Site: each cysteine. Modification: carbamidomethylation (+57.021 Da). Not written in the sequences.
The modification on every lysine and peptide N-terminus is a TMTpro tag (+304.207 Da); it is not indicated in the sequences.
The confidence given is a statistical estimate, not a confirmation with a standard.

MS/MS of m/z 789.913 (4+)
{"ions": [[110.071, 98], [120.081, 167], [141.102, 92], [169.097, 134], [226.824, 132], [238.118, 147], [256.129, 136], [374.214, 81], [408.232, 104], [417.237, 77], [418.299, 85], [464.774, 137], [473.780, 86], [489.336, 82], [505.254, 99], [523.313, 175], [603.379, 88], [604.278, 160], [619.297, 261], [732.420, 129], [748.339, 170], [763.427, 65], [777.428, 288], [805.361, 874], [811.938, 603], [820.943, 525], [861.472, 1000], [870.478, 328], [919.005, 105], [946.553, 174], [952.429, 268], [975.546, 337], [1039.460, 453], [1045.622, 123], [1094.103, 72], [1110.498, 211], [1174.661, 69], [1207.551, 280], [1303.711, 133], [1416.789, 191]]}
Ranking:
1. LANETLVEELHSVPLPASFGENMQAR	99%
Molecular formula: C132[13C]7H223N35[15N]2O44S
Explained intensity: 91%
Bond coverage: 22 of 25
Protein: 3,4-dihydroxy-2-butanone 4-phosphate synthase (ribA, Q6MIV8)
Protein positions: 202-227
Taxon: Bdellovibrio bacteriovorus
Observed mass: 3155.623 Da
Stretches of unproven order: T5-L6, Q24-R26
Labelled peaks: 110.071 (imm H) | 120.081 (imm F) | 141.102 (int. PA-CO) | 169.097 (int. PA) | 238.118 (int. PAS-H2O) | 256.129 (int. PAS) | 374.214 (y3) | 418.299 (b1) | 489.336 (b2) | 505.254 (y4) | 603.379 (b3) | 604.278 (y11^2) | 619.297 (y5) | 732.420 (b4) | 748.339 (y6) | 777.428 (b11^2) | 805.361 (y7) | 811.938 (b12-H2O^2) | 820.943 (b12^2) | 861.472 (b13-H2O^2) | 870.478 (b13^2) | 919.005 (b14^2) | 946.553 (b6) | 952.429 (y8) | 975.546 (b15^2) | 1039.460 (y9) | 1045.622 (b7) | 1094.103 (b18-H2O^2) | 1110.498 (y10) | 1174.661 (b8) | 1207.551 (y11) | 1303.711 (b9) | 1416.789 (b10)

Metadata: Biological source: Bdellovibrio bacteriovorus HD100. The sample: strain: HD100 and K-12 MG1655; material: cell pellet; genotype: wild type; medium: Ca/HEPES buffer. Protease for the digest: trypsin. Mass spectrometer used: Orbitrap Fusion Lumos.